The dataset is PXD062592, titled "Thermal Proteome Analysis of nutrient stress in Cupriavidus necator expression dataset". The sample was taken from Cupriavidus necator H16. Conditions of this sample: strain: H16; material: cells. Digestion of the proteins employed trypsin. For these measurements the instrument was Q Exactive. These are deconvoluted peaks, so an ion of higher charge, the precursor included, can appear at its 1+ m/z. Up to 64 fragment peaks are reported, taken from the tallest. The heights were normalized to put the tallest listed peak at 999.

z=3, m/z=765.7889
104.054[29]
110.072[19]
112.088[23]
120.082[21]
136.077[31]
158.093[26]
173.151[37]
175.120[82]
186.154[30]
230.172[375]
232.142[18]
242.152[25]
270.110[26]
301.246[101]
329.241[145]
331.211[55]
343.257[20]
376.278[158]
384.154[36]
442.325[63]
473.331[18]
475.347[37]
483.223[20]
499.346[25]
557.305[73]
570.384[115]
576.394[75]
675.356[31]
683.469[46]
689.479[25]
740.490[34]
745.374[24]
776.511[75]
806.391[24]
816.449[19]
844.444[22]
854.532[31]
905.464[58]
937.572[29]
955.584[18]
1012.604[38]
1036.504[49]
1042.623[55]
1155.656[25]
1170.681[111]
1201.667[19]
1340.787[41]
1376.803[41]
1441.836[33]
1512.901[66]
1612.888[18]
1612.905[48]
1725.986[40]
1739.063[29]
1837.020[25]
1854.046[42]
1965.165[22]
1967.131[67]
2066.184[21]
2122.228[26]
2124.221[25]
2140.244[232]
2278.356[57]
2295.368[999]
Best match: (tmt)-VLQLGNTGLGAGAK(tmt)PEVGR
Assignment confidence: 0.99
Other possibilities: -
Chemical formula: C95[13C]8H177N27[15N]2O29; Calculated mass: 2294.3476 Da; Mass error: -1.2 ppm; Explained intensity: 66%; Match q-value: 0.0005; Source protein: Cell division protein FtsZ (ftsZ, Q0K6M9); Species: Cupriavidus necator; Residues the ladder does not order: G10-A11, G12-K14, P15-E16
Marked peaks:
imm(R-NH3) 112.088
y1-NH3 158.093
y1 175.120
whole tag 230.172
y2 232.142
internal LGA 242.152
a1 301.246
b1 329.241
y3 331.211
b2 442.325
y5 557.305
b3 570.384
b4 683.469
b5 740.490
b6 854.532
b7-H2O 937.572
b7 955.584
b8 1012.604
y8 1042.623
y10 1170.681
y12 1340.787
y13 1441.836
y15 1612.905
y16 1725.986
b14 1739.063
y17-NH3 1837.020
y17 1854.046
b16 1965.165
y18 1967.131
precursor 2295.368